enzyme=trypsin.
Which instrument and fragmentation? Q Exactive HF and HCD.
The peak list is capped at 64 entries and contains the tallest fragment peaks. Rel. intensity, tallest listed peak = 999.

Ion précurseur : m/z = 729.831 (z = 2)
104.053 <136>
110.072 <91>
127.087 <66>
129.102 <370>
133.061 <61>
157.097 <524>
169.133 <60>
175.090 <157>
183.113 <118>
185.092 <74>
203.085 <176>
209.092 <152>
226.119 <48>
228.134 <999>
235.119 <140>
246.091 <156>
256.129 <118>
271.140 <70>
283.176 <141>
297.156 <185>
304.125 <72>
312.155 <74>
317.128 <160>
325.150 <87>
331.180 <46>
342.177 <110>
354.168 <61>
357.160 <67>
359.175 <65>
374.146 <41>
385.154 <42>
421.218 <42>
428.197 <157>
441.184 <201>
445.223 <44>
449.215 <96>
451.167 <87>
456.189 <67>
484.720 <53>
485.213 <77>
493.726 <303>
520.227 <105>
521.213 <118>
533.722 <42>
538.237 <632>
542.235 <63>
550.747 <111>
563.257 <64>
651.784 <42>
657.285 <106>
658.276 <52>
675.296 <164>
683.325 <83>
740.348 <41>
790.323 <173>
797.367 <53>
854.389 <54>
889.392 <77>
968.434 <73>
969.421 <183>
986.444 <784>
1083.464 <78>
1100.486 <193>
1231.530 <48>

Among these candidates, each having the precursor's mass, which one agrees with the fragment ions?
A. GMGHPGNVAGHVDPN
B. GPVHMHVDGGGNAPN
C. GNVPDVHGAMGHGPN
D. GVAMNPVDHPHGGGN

It's D: GVAMNPVDHPHGGGN. Per candidate, the matched b and y ions number 2 for A, 1 for B, 2 for C and 16 for D.

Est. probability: 99%
Ion assignments:
Imm-M 104.05
Imm-H 110.07
a2 129.10
y1 133.06
b2 157.10
internal-AM-CO 175.09
internal-AM 203.09
b3 228.13
internal-HP 235.12
internal-MN 246.09
y4 304.13
internal-PVD 312.16
internal-AMN 317.13
a4 331.18
b4 359.18
y5 441.18
internal-PVDH 449.22
b5-NH3 456.19
y10-H2O++ 484.72
y10-NH3++ 485.21
y10++ 493.73
y6-NH3 521.21
y6 538.24
y11-NH3++ 542.24
y11++ 550.75
y13++ 651.78
y7 675.30
internal-PVDHPH 683.33
y8 790.32
y9 889.39
y10-H2O 968.43
y10-NH3 969.42
y10 986.44
y11-NH3 1083.46
y11 1100.49
y12 1231.53